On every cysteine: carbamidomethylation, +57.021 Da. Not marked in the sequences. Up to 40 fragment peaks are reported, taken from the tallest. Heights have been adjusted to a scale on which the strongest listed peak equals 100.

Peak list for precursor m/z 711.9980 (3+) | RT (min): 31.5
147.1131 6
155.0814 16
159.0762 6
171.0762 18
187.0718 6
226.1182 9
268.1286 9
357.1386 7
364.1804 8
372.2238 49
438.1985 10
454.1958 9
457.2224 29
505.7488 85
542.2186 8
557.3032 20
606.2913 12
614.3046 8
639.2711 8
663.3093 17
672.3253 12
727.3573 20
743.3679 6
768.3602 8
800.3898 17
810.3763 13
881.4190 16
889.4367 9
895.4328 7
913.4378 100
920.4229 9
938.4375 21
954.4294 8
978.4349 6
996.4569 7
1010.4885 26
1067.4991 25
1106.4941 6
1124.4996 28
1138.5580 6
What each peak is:
ion	m/z
y1 +K	147.1131
y4 +PGA	372.2238
y6 +GQ	557.3032
y7 +D	672.3253
y8 +A	743.3679
y9 +G	800.3898
y10 +P[Oxidation]	913.4378
y10++	457.2224
y11 +P	1010.4885
y11++	505.7488
y13 +AG	1138.5580
y20++	889.4367
b2 +GE	187.0718
b4 +P[Oxidation]G	357.1386
b5 +P	454.1958
b13	1124.4996
y10-H2O	895.4328
y15-NH3++	663.3093
b11-H2O	978.4349
b13-H2O	1106.4941
a2	159.0762
parent++	1067.4991
internal-GP	155.0814
internal-P[Oxidation]G	171.0762
internal-QP	226.1182
internal-P[Oxidation]GP	268.1286
internal-P[Oxidation]GPP[Oxidation]G	438.1985
internal-P[Oxidation]GADGQ	542.2186
Suggested sequence: GEP[Oxidation]GPP[Oxidation]GPAGFAGPP[Oxidation]GADGQPGAK
Posterior probability: 0.65
Close rivals: something else, 0.35

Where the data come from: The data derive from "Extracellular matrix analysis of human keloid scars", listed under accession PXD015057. The sample was taken from Homo sapiens. Sample conditions: material: dermis (de-epithelialized skin); extract: 4 M guanidine hydrochloride (integral ECM fraction). Proteolysis was carried out with trypsin. Data were collected on Q Exactive.